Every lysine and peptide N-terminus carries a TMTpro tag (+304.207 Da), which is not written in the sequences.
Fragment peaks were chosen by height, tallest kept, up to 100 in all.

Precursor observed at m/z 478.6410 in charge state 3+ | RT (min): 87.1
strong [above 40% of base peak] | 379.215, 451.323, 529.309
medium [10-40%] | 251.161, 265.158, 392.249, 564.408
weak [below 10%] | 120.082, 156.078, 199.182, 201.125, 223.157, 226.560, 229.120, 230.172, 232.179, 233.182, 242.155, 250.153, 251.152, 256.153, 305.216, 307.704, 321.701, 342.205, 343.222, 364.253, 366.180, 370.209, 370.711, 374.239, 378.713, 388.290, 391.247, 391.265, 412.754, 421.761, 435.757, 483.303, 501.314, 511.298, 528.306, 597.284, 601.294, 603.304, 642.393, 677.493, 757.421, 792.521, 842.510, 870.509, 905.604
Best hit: SHLDLLK
Chance of being right: 0.80
Next best: SHLDLIK (confidence 0.20)
The I/L forms fit the peaks equally well.
Measured neutral mass: 1432.901 Da
Peak assignments under the best match: 201.13 = LD-28 internal, 223.16 = HL-28 internal, 229.12 = LD internal, 251.15 = HL internal, 256.15 = b(2)-18^2+, 265.16 = b(2)^2+, 305.22 = tag ion, 321.70 = b(3)^2+, 342.21 = LDL internal, 364.25 = a(1), 366.18 = HLD internal, 370.21 = b(4)-18^2+, 379.22 = b(4)^2+, 392.25 = b(1), 435.76 = b(5)^2+, 451.32 = y(1), 501.31 = a(2), 511.30 = b(2)-18, 529.31 = b(2), 564.41 = y(2), 642.39 = b(3), 677.49 = y(3), 757.42 = b(4), 792.52 = y(4), 842.51 = a(5), 870.51 = b(5), 905.60 = y(5)

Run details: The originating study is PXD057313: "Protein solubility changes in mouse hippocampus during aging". Sample from Mus musculus. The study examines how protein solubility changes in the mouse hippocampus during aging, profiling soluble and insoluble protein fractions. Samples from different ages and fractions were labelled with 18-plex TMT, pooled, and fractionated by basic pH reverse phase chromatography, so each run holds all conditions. Recorded for this sample: run type: fraction series; material: hippocampus; fraction: 9. The digest was prepared with trypsin. Acquisition details: instrument Orbitrap Exploris 480, fragmentation HCD.